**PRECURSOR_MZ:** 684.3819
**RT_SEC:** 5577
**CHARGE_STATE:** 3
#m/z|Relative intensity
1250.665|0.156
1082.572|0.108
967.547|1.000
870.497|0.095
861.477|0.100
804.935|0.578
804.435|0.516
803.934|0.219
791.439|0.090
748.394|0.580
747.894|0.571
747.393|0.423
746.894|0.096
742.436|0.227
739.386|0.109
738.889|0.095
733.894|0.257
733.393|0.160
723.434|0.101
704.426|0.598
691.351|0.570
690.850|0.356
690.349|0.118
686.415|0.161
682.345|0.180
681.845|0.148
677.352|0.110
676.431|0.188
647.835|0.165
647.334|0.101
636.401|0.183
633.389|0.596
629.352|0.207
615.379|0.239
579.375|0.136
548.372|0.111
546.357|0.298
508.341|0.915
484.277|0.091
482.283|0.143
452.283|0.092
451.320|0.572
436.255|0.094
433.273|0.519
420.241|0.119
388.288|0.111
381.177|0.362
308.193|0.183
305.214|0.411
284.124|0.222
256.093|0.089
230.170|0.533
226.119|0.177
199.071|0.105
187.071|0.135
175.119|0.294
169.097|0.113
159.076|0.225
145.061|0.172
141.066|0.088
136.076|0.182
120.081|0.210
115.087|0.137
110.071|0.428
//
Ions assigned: 110.07: H immonium, 120.08: F immonium, 175.12: y1, 284.12: int(PAD), 305.21: whole tag, 381.18: int(PPAD), 433.27: b1, 482.28: y4, 484.28: y8^2, 546.36: b2, 615.38: b3-18, 629.35: y5, 633.39: b3, 676.43: a4, 686.42: b4-18, 704.43: b4, 742.44: y6, 870.50: y7, 967.55: y8, 1082.57: y9, 1250.67: y11
Proposed peptide: [+304.2071]-QLSAPPADPQLFHVAR [secure, 99%]
Modifications: a TMTpro tag on the N-terminus
Calculated monoisotopic mass: 2050.1284 Da
Share of listed intensity explained: 39%
Protein: Isoform 3 of Cysteine--tRNA ligase, cytoplasmic (CARS1, P49589-3)
Taxon: Homo sapiens

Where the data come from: The material is from Homo sapiens. Protease: trypsin. Acquisition details: instrument Orbitrap Exploris 480, fragmentation HCD.